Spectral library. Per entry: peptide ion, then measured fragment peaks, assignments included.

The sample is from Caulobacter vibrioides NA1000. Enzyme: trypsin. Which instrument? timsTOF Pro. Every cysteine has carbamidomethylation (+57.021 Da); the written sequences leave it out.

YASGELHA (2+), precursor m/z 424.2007
207.114  578 = a2
209.090  467
227.113  2365 = y2
235.110  1298 = b2
243.131  385 = int(EL)
251.152  556 = int(LH)
269.154  749
269.162  356
274.106  504
301.156  363
317.151  1060
345.146  919
367.139  356
379.154  445
409.223  645
411.159  363
445.195  452
451.233  541 = y4-H2O
462.251  452
469.239  415 = y4
470.252  452
507.240  534
524.242  2313
526.226  363
526.262  400 = y5
527.269  415
533.281  400
542.254  586
543.244  563
549.282  1075
550.264  504
567.285  1387
578.277  712
595.291  482
605.272  497
613.292  10000 = y6
624.291  489
638.323  408
666.321  1260 = y7-H2O
684.329  5317 = y7
Confidence: almost certain

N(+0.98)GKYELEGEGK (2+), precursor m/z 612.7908
283.134  106
283.142  110 = b3-H2O
315.169  102 = y3-H2O
390.197  357 = y4
464.214  273 = b4
519.243  239 = y5
555.277  566 = y10²⁺
593.258  274 = b5
632.323  343 = y6
706.344  126 = b6
743.356  110 = y7-H2O
761.365  611 = y7
835.380  233 = b7
924.429  886 = y8
1052.529  421 = y9
1206.566  1428
1224.573  10000 = precursor
Confidence: almost certain

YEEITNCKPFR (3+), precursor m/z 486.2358
256.130  607
265.077  563
267.143  651
322.188  916 = y2
325.157  695
354.690  801
369.132  907
402.693  722 = y6-NH3²⁺
411.204  1505 = y6²⁺
411.232  598
418.211  695
419.243  5591 = y3
425.636  731
440.660  643
441.201  836
445.175  581
446.205  581
453.217  1224 = y7-NH3²⁺
455.214  598
466.469  722
487.914  757
509.759  722 = y8-NH3²⁺
529.331  572
547.330  722 = y4
548.341  2756
562.151  651
565.286  634
575.288  590
584.288  1743
638.299  651 = y10-H2O²⁺
648.342  669
652.295  634
707.365  1647 = y5
709.371  590
804.376  2025 = y6-NH3
821.406  1971 = y6
922.461  10000 = y7
1035.539  2253 = y8
1164.591  4041 = y9
1258.602  1426
Confidence: almost certain

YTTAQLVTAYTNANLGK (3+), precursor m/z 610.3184
317.218  1593 = y3
330.144  1718
341.218  990 = int(QLV)
348.152  2252 = b3-H2O
402.201  1980 = int(TTAQ)
487.252  1172
495.295  1081
502.298  2378 = y5
513.267  1649
537.270  1035 = a5
549.256  1035
565.260  3618 = b5
596.339  1865
604.323  1058 = precursor-H2O³⁺
605.998  1115
612.308  1251
614.342  2480
616.340  8887 = y6
631.344  1081
642.318  1991
660.327  3220 = b6-H2O
661.302  1479
677.332  1115
678.342  9409 = b6
679.381  2651
699.378  1240 = y7-H2O
699.381  1217
713.337  1001
717.389  9819 = y7
719.391  1411
777.412  978 = b7
860.448  1604 = b8-H2O
862.440  2059 = y8-H2O
880.449  10000 = y8
931.490  1741 = b9-H2O
935.455  1001
949.503  1331 = b9
951.494  2742 = y9
1035.510  1854 = y10-NH3
1052.543  6621 = y10
Confidence: almost certain